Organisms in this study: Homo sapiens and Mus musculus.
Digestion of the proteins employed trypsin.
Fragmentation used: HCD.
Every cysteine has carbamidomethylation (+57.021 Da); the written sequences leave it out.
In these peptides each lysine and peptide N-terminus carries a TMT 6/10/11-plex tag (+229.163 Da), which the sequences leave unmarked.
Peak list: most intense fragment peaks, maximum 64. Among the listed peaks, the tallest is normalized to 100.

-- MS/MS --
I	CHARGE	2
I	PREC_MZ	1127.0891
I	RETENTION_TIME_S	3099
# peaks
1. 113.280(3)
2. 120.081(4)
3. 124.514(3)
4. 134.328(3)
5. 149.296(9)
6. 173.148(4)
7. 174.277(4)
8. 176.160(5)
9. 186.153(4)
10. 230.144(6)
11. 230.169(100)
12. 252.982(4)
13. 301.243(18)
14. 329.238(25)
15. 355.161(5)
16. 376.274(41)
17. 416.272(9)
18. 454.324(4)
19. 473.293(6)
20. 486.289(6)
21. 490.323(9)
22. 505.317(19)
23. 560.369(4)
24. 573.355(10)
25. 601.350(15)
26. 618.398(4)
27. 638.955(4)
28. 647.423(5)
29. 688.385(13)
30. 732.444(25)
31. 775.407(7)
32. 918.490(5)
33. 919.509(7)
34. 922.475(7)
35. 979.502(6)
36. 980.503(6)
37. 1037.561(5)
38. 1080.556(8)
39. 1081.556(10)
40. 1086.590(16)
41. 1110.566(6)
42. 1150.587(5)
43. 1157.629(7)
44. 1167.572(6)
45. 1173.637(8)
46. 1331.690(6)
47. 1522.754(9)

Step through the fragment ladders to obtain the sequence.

Precursor (2+) at m/z 1127.0891: neutral mass 2252.164 Da.

y ions, from the C-terminus, starting at water plus a proton (19.018):
y1 376.274: +357.256 = K(+229.16)
y2 505.317: +129.043 = E
y3 618.398: +113.081 = L/I
y4 732.444: +114.046 = N
y(n) 1086.590: +354.146 = residues left unassigned
y(n) 1173.637: +87.047 = S
y(n) 1331.690: +158.053 = possibly A + S, or G + T
Delta (MH+ - last y): 921.48 = residues left unassigned

From a start of one proton (1.007), the b ions read from the N-terminal end:
b1 329.238: +328.231 = V with the terminal +229.16
b2 416.272: +87.034 = S
b3 473.293: +57.021 = G
b4 601.350: +128.057 = Q
b5 688.385: +87.035 = S
b6 775.407: +87.022 = S
b7 922.475: +147.068 = F
b8 979.502: +57.027 = G
b9 1080.556: +101.054 = T
b10 1167.572: +87.016 = S

From these steps alone: VSGQSSFGTS<gap 354.146>NLEK. Read L as L or I.

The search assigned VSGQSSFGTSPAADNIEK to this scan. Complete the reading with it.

354.146: PAAD, 354.154 by calculation
Calculated mass 2252.169 Da; observed 2252.164 Da.

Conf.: confident, 99%
Assignments:
* 120.08 = immonium F
* 230.17 = whole tag
* 301.24 = a1
* 329.24 = b1
* 355.16 = int. PAAD
* 376.27 = y1
* 416.27 = b2
* 473.29 = b3
* 505.32 = y2
* 573.36 = a4
* 601.35 = b4
* 618.40 = y3
* 688.39 = b5
* 732.44 = y4
* 775.41 = b6
* 922.48 = b7
* 979.50 = b8
* 980.50 = b8 13C
* 1080.56 = b9
* 1081.56 = b9 13C
* 1086.59 = y8
* 1167.57 = b10
* 1173.64 = y9
* 1331.69 = y11